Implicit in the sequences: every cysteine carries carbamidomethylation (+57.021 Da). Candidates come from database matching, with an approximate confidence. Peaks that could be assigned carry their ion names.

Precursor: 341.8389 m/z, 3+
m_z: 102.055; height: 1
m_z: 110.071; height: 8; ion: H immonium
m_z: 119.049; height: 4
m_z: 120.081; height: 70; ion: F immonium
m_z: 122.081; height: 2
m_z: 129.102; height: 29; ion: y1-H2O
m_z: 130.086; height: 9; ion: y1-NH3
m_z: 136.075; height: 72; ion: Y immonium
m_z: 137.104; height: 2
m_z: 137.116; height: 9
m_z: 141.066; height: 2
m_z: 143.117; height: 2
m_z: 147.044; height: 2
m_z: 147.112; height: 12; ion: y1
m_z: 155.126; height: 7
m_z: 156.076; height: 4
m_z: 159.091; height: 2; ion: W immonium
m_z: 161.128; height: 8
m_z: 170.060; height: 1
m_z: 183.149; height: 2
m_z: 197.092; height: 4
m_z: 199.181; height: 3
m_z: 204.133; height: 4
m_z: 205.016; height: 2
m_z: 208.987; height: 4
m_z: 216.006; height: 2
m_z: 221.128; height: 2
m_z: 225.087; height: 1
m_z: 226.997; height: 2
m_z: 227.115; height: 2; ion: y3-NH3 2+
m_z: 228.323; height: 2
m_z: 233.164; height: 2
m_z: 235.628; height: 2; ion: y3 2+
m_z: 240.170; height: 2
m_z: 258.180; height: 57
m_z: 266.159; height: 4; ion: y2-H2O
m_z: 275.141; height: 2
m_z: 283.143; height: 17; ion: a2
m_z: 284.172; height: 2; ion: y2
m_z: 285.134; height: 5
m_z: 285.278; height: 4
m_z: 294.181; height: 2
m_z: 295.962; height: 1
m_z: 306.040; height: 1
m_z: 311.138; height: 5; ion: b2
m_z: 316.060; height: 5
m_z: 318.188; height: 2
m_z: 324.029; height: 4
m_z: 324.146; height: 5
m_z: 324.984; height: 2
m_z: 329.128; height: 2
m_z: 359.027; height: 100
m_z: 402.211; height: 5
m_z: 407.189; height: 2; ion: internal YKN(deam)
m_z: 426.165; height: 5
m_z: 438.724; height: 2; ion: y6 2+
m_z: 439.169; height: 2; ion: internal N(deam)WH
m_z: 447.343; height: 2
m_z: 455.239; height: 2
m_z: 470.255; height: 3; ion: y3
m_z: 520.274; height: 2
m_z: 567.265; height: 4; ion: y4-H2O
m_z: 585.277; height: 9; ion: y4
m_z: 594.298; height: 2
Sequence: FYKN(deam)WHK
Assignment confidence: 80%
Other possibilities: FYKDWHK, 20%
Observed mass: 1022.495 Da

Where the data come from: The sample was prepared from Homo sapiens. Peptides were generated by digestion with trypsin. Fragmentation method: HCD.